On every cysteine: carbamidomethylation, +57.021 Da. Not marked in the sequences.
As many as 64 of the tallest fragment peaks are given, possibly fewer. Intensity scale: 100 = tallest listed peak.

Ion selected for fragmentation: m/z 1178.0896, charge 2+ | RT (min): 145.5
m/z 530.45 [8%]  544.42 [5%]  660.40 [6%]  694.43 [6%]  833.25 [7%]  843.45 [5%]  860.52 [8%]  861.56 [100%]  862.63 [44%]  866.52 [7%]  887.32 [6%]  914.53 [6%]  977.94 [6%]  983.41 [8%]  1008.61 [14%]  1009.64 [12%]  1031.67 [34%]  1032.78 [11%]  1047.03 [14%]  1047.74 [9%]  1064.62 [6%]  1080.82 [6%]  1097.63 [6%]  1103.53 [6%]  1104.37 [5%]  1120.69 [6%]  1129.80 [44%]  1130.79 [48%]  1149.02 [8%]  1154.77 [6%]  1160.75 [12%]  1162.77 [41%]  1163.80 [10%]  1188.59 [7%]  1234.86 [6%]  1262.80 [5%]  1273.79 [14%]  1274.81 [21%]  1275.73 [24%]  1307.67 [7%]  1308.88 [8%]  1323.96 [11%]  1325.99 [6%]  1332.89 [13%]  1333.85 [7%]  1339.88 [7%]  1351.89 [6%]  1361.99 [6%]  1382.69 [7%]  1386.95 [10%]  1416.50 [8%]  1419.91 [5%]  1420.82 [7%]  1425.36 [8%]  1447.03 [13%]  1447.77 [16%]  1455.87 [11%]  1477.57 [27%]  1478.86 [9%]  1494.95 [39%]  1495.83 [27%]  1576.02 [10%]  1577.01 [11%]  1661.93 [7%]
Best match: FMDICIENGIMGIPSFLVYK(+8.01), 0.90
Modifications: a heavy SILAC label on K20
Calculated mass: 2354.1604 Da
Mass error: +1.8 ppm
Matched intensity: 47%
Backbone bonds with an ion: 8 of 19
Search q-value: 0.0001
Taxon: Staphylococcus aureus
Order not shown by the fragments: F1-I6, G12-I13, P14-F16, L17-K20
Fragment matches:
- y7, 861.56
- y7+i, 862.63
- y10, 1162.77
- b13, 1494.95
- y9, 1031.67
- b13+i, 1495.83
- y11, 1275.73
- y12, 1332.89
- y13, 1447.03
- y9+i, 1032.78
- y14+i, 1577.01
- y10+i, 1163.80
- y14, 1576.02
- y4, 530.45
- b11-NH3, 1307.67
- y12+i, 1333.85
- b15-NH3, 1661.93
- y5-NH3, 660.40

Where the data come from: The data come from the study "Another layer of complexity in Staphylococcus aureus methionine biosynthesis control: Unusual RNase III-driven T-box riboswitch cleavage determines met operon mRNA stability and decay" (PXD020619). The sample is from Staphylococcus aureus subsp. aureus str. Newman. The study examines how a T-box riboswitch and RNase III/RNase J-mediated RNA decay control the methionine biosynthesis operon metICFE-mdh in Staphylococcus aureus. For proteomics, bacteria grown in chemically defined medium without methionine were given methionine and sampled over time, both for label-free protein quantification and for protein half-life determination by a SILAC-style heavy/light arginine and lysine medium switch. Cleavage enzyme: trypsin. The method of fragmentation was CID. Low-resolution MS/MS; allow 0.5 m/z on fragment masses.